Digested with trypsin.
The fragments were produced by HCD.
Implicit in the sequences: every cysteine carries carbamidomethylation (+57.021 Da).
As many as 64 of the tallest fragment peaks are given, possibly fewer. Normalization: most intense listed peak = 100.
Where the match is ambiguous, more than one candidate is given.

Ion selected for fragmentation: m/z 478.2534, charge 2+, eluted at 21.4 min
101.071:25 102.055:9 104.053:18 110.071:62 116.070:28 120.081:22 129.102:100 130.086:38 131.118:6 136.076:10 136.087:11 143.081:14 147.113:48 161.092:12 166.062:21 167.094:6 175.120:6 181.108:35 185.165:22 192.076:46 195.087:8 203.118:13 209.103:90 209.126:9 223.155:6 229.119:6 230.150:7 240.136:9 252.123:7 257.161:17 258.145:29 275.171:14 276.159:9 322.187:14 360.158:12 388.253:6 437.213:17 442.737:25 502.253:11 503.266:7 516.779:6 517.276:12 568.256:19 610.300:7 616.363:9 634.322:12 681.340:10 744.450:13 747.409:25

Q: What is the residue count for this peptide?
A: Peptide length = 8 residues.

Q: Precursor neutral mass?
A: 954.492 Da. Working: subtract the proton mass 1.00728 from the m/z, then multiply by 2.

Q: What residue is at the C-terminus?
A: Lysine (K)

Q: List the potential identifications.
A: AHLDMLQK 99%

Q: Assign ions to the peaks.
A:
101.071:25[Imm-Q] 102.055:9[?] 104.053:18[Imm-M] 110.071:62[Imm-H] 116.070:28[?] 120.081:22[?] 129.102:100[y1-H2O] 130.086:38[y1-NH3] 131.118:6[?] 136.076:10[?] 136.087:11[?] 143.081:14[?] 147.113:48[y1] 161.092:12[?] 166.062:21[?] 167.094:6[?] 175.120:6[?] 181.108:35[a2] 185.165:22[?] 192.076:46[?] 195.087:8[?] 203.118:13[?] 209.103:90[b2] 209.126:9[?] 223.155:6[?] 229.119:6[int(LD)] 230.150:7[?] 240.136:9[?] 252.123:7[?] 257.161:17[y2-H2O] 258.145:29[y2-NH3] 275.171:14[y2] 276.159:9[?] 322.187:14[b3] 360.158:12[int(LDM)] 388.253:6[y3] 437.213:17[b4] 442.737:25[y7++] 502.253:11[?] 503.266:7[?] 516.779:6[?] 517.276:12[?] 568.256:19[b5] 610.300:7[?] 616.363:9[?] 634.322:12[y5] 681.340:10[b6] 744.450:13[?] 747.409:25[y6]

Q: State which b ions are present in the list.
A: b2, b3, b4, b5 and b6.

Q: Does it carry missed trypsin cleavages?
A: It has none.

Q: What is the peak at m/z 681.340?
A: What appears at m/z 681.340 is b6, namely the first 6 residues (AHLDML), charge 1+.

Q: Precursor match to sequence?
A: Using the theoretical m/z of 478.2551, one obtains an error of -3.6 ppm.